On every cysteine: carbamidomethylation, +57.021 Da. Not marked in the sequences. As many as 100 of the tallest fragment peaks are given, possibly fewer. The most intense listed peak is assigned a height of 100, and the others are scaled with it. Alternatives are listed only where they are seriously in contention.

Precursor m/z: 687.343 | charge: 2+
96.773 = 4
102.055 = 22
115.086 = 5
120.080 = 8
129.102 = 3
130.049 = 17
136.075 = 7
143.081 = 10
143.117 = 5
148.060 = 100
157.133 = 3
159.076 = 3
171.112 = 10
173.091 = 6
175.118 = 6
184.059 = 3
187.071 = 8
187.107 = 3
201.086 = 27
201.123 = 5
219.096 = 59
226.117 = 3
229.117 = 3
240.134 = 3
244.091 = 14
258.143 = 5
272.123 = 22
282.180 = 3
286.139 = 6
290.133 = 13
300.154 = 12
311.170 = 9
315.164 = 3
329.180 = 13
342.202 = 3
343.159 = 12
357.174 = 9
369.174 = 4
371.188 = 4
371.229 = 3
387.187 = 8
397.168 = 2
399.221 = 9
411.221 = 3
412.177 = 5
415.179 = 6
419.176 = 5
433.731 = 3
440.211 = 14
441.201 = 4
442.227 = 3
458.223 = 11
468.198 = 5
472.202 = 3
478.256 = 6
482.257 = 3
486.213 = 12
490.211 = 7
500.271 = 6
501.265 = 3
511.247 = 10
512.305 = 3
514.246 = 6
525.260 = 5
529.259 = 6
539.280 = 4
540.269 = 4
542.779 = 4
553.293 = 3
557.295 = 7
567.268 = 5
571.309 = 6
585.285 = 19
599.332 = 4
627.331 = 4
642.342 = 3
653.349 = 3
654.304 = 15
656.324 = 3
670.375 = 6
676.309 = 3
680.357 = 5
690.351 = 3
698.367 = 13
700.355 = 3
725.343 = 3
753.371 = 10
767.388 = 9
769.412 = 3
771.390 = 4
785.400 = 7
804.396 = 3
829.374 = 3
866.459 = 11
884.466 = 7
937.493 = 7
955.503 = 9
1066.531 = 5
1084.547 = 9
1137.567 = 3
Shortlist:
#1 ADGLEVLSVAEAAE, probability 99%
Chemical formula: C58H96N14O24
Calculated mass: 1372.6722 Da
Explained intensity: 71%
Bonds covered: 12 of 13
Specificity: one end was not made by the enzyme
Fragment annotation:
* 102.055 = immonium E
* 115.086 = int AA-CO
* 130.049 = y1-H2O
* 143.081 = int AA
* 143.117 = int GL-CO
* 148.060 = y1
* 159.076 = a2
* 171.112 = int GL
* 187.071 = b2
* 187.107 = int SV
* 201.086 = y2-H2O
* 201.123 = int LS
* 219.096 = y2
* 229.117 = int EV
* 240.134 = int SVA-H2O
* 244.091 = b3
* 258.143 = int SVA
* 272.123 = y3-H2O
* 286.139 = int DGL
* 290.133 = y3
* 300.154 = int GLE
* 329.180 = a4
* 342.202 = int LEV
* 343.159 = int AEAA
* 357.174 = b4
* 371.188 = int VAEA
* 371.229 = int LSVA
* 387.187 = int SVAE
* 399.221 = int GLEV
* 415.179 = int DGLE
* 419.176 = y4
* 458.223 = a5
* 472.202 = y5-H2O
* 486.213 = b5
* 490.211 = y5
* 585.285 = b6
* 670.375 = a7
* 676.309 = y7
* 680.357 = b7-H2O
* 698.367 = b7
* 767.388 = b8-H2O
* 771.390 = y8-H2O
* 785.400 = b8
* 866.459 = b9-H2O
* 884.466 = b9
* 937.493 = b10-H2O
* 955.503 = b10
* 1066.531 = b11-H2O
* 1084.547 = b11
* 1137.567 = b12-H2O

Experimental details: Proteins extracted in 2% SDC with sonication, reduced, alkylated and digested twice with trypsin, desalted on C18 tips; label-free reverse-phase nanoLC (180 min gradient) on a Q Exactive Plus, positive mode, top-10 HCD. Experimental condition: organism: Synechococcus; treatment: cyanophage infection. The protein sample was treated with trypsin for digestion. Fragmentation was done with HCD.